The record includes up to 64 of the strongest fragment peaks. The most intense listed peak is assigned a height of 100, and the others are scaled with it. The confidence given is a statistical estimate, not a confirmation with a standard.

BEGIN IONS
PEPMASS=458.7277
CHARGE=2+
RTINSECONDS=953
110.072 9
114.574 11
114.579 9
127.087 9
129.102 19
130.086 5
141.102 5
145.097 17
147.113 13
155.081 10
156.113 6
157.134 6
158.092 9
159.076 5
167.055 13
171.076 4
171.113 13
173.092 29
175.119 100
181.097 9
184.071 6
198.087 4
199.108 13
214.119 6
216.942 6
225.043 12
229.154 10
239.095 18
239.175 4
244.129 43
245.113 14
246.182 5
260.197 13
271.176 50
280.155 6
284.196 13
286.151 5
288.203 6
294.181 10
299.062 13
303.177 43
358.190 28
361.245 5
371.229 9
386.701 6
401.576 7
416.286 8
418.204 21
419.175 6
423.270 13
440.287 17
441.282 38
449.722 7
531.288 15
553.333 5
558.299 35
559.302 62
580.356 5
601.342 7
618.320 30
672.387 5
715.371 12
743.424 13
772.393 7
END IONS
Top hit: GSGPSIDQR
Reliability: high
Modifications: none; Formula: C36H61N13O15; Calculated monoisotopic mass: 915.4410 Da; Precursor error: -0.2 ppm; Intensity explained: 30%; Backbone bonds with an ion: 7 of 8; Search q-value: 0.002; Taxon: Phaffia rhodozyma; Observed mass: 915.441 Da; Residues the ladder does not order: G1-S2
Marked peaks: y1 (175.12); y2 (303.18); y5 (618.32); y6^2+ (358.19); y3 (418.20); y4 (531.29); y6 (715.37); y1-NH3 (158.09); y7 (772.39); precursor-H2O^2+ (449.72); y7^2+ (386.70); b3-H2O (184.07); y2-NH3 (286.15)

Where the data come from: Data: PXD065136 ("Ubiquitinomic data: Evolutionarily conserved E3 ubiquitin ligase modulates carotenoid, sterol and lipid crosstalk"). Organism: Phaffia rhodozyma. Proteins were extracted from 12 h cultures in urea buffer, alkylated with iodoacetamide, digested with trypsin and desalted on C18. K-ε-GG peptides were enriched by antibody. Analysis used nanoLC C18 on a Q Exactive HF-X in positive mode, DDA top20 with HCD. The sample: strain: CBS 6938; genotype: wild type; material: cells; time: 12 h culture; extract: K-ε-GG ubiquitin remnant peptide enrichment. Digestion of the proteins employed trypsin. The instrument was Q Exactive HF-X, and the fragmentation method was HCD.